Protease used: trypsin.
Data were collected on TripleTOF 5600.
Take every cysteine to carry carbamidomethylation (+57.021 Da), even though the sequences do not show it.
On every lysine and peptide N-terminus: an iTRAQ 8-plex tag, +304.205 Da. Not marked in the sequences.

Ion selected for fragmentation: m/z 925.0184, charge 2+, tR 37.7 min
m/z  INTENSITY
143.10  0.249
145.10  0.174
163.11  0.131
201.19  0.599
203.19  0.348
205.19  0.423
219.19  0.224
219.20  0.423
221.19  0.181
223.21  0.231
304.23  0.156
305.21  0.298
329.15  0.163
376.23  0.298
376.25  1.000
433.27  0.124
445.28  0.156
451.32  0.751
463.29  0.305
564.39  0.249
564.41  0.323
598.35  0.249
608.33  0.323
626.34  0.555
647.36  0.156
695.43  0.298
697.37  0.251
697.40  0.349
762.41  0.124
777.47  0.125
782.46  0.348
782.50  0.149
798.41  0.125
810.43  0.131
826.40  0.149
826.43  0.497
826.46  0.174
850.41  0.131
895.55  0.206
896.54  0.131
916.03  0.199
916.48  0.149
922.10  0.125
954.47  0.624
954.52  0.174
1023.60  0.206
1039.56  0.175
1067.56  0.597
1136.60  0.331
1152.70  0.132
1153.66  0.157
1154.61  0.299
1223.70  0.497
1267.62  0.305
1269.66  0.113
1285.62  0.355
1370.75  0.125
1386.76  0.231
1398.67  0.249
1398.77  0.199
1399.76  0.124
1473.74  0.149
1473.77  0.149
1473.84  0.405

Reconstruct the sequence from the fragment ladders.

Given a precursor m/z of 925.0184 and a charge of 2+, the neutral mass equals 1848.022 Da.

y ions: C-terminus first, starting mass water plus a proton (19.018):
y1 451.32: +432.30 = K(+304.21)
y2 564.41: +113.09 = L/I
y3 695.43: +131.02 = M
y4 782.46: +87.03 = S
y5 895.55: +113.09 = L/I
y6 1023.60: +128.05 = Q
y8 1223.70: +200.10 = a gap that fits L/I + S, or T + V (order open)
y9 1386.76: +163.06 = Y
The gap from the last y ion to the whole peptide (MH+) is 462.27, which corresponds to a gap that fits A + S, or G + T, after taking off the terminal +304.21 (order open)

b series, read from the N-terminus, beginning at a proton (1.007):
b1 376.25: +375.24 = A with the terminal +304.21
b2 463.29: +87.04 = S
b3 626.34: +163.05 = Y
b4 697.37: +71.03 = A
b5 826.43: +129.06 = E
b6 954.47: +128.04 = Q
b7 1067.56: +113.09 = L/I
b8 1154.61: +87.05 = S
From the final b ion to the whole peptide (MH+ minus water): 676.41 = residues left unassigned

The peptide matched here is ASYAEQLSMLK; its mass is calculated as 1848.028 Da. Note that the steps do not separate L from I.

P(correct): 99%
Peaks accounted for: {"305.21": "tag ion", "376.25": "b1", "445.28": "b2-18", "451.32": "y1", "463.29": "b2", "564.41": "y2", "598.35": "a3", "608.33": "b3-18", "626.34": "b3", "695.43": "y3", "697.37": "b4", "782.46": "y4", "826.43": "b5", "895.55": "y5", "916.03": "p-18^2", "954.47": "b6", "1023.60": "y6", "1039.56": "a7", "1067.56": "b7", "1136.60": "b8-18", "1154.61": "b8", "1223.70": "y8", "1267.62": "b9-18", "1285.62": "b9", "1386.76": "y9", "1473.77": "y10"}